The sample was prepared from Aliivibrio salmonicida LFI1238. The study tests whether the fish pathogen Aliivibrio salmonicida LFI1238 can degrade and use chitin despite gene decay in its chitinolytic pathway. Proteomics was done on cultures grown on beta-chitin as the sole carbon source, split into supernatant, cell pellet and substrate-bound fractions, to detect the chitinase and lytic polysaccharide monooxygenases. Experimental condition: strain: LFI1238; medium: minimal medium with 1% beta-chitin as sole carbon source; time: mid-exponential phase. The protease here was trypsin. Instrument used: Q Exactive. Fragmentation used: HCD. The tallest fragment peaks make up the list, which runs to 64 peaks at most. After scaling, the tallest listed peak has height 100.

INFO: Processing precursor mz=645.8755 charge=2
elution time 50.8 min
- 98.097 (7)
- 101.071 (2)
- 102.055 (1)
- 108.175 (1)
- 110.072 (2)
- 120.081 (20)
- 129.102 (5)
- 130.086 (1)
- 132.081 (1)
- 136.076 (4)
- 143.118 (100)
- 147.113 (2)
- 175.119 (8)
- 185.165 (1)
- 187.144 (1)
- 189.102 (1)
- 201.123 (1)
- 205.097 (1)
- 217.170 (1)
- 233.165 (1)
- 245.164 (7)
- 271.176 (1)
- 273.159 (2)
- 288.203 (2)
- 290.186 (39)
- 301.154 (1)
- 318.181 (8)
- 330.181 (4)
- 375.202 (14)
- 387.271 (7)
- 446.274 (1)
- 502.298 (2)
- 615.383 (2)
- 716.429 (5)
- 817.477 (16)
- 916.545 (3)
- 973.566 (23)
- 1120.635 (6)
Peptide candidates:
1) (+57.02)-LFGVTTLDVIR [85%]
Mods: carbamidomethylation on the N-terminus
Chemical formula: C59H99N15O17
Share of listed intensity explained: 84%
Bonds covered: 10 of 10
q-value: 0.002
Protein match: Malate dehydrogenase (mdh, B6EL39)
Species: Aliivibrio salmonicida
Interpreted peaks: 175.119: y1; 288.203: y2; 387.271: y3; 502.298: y4; 615.383: y5; 716.429: y6; 817.477: y7; 916.545: y8; 973.566: y9; 1120.635: y10; 318.181: b2; 375.202: b3; 271.176: y2-NH3; 143.118: a1; 290.186: a2; 201.123: internal VT; 205.097: internal FG; 120.081: F immonium